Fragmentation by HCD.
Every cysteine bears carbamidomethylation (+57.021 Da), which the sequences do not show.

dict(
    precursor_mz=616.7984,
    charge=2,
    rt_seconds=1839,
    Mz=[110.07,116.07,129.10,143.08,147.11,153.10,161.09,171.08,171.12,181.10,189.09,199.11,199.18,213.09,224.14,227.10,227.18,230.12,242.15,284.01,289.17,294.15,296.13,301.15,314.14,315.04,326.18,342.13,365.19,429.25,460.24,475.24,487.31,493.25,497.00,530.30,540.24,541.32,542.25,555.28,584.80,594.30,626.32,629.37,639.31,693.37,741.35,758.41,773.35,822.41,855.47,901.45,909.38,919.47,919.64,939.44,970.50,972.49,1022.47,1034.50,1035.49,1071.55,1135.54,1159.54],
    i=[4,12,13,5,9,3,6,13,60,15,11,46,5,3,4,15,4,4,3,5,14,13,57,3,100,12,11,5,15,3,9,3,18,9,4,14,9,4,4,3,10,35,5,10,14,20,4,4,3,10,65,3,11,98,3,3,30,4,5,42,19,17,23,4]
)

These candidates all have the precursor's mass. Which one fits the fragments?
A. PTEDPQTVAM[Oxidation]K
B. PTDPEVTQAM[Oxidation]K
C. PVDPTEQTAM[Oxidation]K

Option B: PTDPEVTQAM[Oxidation]K.

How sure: very high, 99%
Ion assignments: 129.10 = y1-H2O, 147.11 = y1, 171.12 = a2, 181.10 = b2-H2O, 199.11 = b2, 213.09 = internal-DP, 227.10 = internal-PE, 230.12 = internal-TQ, 294.15 = y2, 296.13 = b3-H2O, 301.15 = internal-TQA, 314.14 = b3, 326.18 = internal-PEV, 342.13 = internal-DPE, 365.19 = y3, 429.25 = y4-CH4SO, 460.24 = y8^2, 475.24 = y4-H2O, 493.25 = y4, 530.30 = y5-CH4SO, 540.24 = b5, 555.28 = internal-PEVTQ, 584.80 = precursor-CH4SO^2, 594.30 = y5, 626.32 = internal-PEVTQA, 629.37 = y6-CH4SO, 639.31 = b6, 693.37 = y6, 758.41 = y7-CH4SO, 822.41 = y7, 855.47 = y8-CH4SO, 901.45 = y8-H2O, 919.47 = y8, 970.50 = y9-CH4SO, 1034.50 = y9, 1071.55 = y10-CH4SO, 1135.54 = y10